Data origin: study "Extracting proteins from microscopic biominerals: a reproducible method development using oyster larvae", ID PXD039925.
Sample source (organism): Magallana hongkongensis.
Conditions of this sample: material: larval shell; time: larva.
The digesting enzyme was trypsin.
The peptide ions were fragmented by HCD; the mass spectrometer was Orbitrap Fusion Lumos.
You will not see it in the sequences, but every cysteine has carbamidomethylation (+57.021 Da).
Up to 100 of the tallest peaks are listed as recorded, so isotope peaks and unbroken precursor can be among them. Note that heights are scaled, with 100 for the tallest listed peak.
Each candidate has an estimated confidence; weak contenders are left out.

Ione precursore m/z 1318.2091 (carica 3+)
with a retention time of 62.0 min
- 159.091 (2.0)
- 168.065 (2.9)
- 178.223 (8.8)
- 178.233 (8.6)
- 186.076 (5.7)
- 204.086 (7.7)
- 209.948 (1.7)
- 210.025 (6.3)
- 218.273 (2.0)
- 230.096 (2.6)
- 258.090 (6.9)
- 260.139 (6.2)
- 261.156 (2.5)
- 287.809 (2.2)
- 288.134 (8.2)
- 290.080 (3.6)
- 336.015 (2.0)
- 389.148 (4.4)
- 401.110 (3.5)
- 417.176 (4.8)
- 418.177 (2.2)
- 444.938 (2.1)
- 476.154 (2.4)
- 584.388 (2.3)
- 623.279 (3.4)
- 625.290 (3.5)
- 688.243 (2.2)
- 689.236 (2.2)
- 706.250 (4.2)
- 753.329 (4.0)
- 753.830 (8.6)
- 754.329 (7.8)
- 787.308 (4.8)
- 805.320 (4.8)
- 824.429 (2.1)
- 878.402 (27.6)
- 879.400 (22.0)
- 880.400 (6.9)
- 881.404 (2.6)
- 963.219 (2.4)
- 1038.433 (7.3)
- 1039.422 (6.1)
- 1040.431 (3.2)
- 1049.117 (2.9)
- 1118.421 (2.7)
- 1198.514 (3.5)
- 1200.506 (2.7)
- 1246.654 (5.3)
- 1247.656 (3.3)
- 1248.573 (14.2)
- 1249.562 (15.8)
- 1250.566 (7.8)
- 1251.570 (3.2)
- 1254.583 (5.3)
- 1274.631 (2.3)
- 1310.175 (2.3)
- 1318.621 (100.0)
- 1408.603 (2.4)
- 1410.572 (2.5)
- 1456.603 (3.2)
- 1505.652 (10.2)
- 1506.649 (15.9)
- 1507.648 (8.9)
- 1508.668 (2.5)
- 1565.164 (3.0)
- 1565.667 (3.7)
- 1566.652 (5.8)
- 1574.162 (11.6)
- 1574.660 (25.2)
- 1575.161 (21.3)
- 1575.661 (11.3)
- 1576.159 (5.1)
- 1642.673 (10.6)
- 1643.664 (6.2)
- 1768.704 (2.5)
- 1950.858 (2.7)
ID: TWECEVPSCPREEQVDQ(+0.98)EGEPCPLCPGTCTTGGK as its M+1 isotope
Match confidence: 45%
Alternative assignments: TWECEVPSCPREEQ(+0.98)VDQEGEPCPLCPGTCTTGGK as its M+1 isotope (confidence 40%)
Measured neutral mass: 3951.605 Da (M+1 peak)
Fragment annotation, taking the likeliest candidate:
159.091: W immonium
260.139: a2+
261.156: y3+
288.134: b2+
389.148: int. CEV
417.176: b3+
418.177: b3+ isotope
623.279: y6+
688.243: b5-H2O+
706.250: b5+
753.329: y14++
753.830: y14++ isotope
754.329: y14++ 2nd isotope
787.308: b6-H2O+
805.320: b6+
878.402: y9+
879.400: y9+ isotope
880.400: y9+ 2nd isotope
881.404: y9+ 3rd isotope
1038.433: y10+
1248.573: y12+
1408.603: y13+
1505.652: y14+
1506.649: y14+ isotope
1507.648: y14+ 2nd isotope
1565.164: y28-H2O++
1565.667: y28-H2O++ isotope
1574.162: y28++
1574.660: y28++ isotope
1575.161: y28++ 2nd isotope
1575.661: y28++ 3rd isotope
1642.673: b13-H2O+
1643.664: b13-H2O+ isotope